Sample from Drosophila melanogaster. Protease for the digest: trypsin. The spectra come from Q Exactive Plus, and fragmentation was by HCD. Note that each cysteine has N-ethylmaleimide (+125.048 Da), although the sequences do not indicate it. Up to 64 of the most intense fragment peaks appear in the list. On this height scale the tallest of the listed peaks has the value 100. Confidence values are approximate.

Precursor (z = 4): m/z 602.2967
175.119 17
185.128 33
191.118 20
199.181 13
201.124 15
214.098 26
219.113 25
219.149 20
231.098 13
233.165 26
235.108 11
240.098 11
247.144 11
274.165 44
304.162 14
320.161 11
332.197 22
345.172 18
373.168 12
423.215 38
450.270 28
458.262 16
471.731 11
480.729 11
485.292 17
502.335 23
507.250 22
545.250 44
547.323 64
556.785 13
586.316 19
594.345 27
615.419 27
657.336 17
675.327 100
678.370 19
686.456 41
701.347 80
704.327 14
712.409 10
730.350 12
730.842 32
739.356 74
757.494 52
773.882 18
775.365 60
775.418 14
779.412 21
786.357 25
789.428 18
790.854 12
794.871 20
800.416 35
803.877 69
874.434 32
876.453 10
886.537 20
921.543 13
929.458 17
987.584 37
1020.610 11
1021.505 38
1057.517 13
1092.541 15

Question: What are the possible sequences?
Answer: KTDIQDVEQFLEDQRQEER (prob. 99%)

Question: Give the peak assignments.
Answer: 175.119 = y1+ | 304.162 = y2+ | 423.215 = y6++ | 458.262 = b4+ | 480.729 = y7++ | 545.250 = y8++ | 586.316 = b5+ | 675.327 = y10++ | 701.347 = b6+ | 730.350 = y11-H2O++ | 730.842 = y11-NH3++ | 739.356 = y11++ | 794.871 = y12-H2O++ | 800.416 = b7+ | 803.877 = y12++ | 929.458 = b8+ | 1057.517 = b9+

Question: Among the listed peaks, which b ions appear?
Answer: b4, b5, b6, b7, b8 and b9.

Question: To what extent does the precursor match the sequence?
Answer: m/z calculated: 602.2938. Resulting error: +4.9 ppm.